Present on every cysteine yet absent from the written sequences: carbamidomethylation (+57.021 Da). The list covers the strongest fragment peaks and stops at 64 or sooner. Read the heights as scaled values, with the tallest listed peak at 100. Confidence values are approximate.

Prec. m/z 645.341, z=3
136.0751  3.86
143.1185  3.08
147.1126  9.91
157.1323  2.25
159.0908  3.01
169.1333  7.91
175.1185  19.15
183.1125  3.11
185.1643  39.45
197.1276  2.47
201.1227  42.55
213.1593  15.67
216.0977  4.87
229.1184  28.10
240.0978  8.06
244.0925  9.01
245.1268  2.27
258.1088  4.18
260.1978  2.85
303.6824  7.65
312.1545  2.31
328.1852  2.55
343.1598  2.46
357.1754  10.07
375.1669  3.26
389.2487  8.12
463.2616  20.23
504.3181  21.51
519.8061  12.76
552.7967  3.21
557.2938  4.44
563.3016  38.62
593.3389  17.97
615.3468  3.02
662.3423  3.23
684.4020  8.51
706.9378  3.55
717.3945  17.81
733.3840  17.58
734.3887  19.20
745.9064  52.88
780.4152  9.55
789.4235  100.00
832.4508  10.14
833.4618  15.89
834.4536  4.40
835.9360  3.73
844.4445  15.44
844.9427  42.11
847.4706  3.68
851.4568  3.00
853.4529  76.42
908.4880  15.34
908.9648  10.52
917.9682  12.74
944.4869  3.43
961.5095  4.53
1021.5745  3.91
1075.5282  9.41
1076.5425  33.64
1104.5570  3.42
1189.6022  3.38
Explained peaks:
ion	m/z
y1	175.1185
a2	201.1227
int QS	216.0977
b2	229.1184
int EQ-H2O	240.0978
int EQ	258.1088
b3	357.1754
y3	389.2487
y8++	463.2616
y9++	519.8061
y10++	593.3389
y5	615.3468
y12++	717.3945
y13++	745.9064
y14-H2O++	780.4152
y14++	789.4235
y15-H2O++	844.4445
y15-NH3++	844.9427
y15++	853.4529
y8-NH3	908.4880
y16-H2O++	908.9648
y16++	917.9682
y9-NH3	1021.5745
Leading candidate: VEQSGFTFIGPRPETIR [high, 99%]
Formula: C87H136N24O26 | Monoisotopic mass: 1933.0058 Da | Share of listed intensity explained: 61% | Cleavages seen: 11 of 16 | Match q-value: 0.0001 | Neutral mass: 1933.001 Da | Order taken from the database: F6-T7, G10-R12, P13-E14, T15-I16

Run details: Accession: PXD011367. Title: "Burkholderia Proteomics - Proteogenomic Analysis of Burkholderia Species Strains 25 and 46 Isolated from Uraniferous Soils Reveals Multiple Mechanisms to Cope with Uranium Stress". The sample originates from Burkholderia sp. H5.7(2011). Sample conditions: strain: SRS-46; genome: SAMN08567954; material: cells; treatment: untreated (no uranium); dose: 0 µM uranium; time: 1 day; medium: 4 M medium with 0.04% yeast extract. The protein sample was treated with trypsin for digestion. MS/MS acquired on Q Exactive.